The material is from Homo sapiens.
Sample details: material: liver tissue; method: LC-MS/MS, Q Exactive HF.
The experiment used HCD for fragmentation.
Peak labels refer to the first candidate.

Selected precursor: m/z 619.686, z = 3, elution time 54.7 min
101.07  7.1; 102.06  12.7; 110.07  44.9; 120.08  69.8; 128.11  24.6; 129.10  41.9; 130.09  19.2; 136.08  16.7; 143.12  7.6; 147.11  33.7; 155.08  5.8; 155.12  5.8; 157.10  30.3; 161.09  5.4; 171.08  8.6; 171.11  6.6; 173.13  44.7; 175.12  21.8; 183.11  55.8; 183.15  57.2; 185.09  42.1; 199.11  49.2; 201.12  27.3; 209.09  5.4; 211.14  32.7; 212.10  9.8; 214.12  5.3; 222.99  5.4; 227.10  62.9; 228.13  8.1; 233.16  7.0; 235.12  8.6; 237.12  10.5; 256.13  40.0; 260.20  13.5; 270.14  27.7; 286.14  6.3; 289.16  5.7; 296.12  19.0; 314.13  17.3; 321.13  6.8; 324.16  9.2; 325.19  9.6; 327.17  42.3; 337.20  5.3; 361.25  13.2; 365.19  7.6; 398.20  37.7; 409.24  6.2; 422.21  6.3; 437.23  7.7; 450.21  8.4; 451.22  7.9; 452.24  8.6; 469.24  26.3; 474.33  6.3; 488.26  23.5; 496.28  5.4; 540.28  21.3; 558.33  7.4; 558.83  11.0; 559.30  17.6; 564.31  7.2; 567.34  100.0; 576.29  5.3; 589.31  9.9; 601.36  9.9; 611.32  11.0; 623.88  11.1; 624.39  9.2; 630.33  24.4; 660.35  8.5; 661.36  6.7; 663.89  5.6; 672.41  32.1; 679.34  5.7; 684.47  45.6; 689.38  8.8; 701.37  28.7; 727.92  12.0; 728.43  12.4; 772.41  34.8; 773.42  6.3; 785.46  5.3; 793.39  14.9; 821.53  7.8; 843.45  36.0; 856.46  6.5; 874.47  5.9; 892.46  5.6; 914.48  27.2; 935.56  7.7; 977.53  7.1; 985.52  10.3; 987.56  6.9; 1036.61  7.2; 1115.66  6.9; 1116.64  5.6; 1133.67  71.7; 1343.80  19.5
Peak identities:
147.11,y1 +K
260.20,y2 +L
361.25,y3 +T
474.33,y4 +L
684.47,y6 +PL
821.53,y7 +H
935.56,y8 +N
1133.67,y10 +PT
567.34,y10++
623.88,y11++ +L
1343.80,y12 +P
672.41,y12++
785.46,y14++ +PE
201.12,b2 +VT
129.10,y1-H2O
130.09,y1-NH3
1115.66,y10-H2O
1116.64,y10-NH3
558.33,y10-H2O++
558.83,y10-NH3++
663.89,y12-NH3++
727.92,y13-H2O++
183.11,b2-H2O
270.14,b3-H2O
173.13,a2
296.12,int. SPE-H2O
314.13,int. SPE
324.16,int. PEP
409.24,int. PLPT
450.21,int. PTNH
660.35,int. PLPTNH
102.06,immonium E
110.07,immonium H
728.43,y13-H2O++ M+1
Candidate: VTSPEPLPTNHPLLTLK
Confidence: very high
Competing matches: n/a
PTMs: none; Elemental formula: C85H141N21O25; Calculated monoisotopic mass: 1856.0407 Da; Matched intensity: 41%; Backbone bonds with an ion: 12 of 16; Source protein: Glyoxylate reductase/hydroxypyruvate reductase (GRHPR, Q9UBQ7); Residues whose order the peaks leave open: V1-T2, P4-E5, P8-T9, P12-L13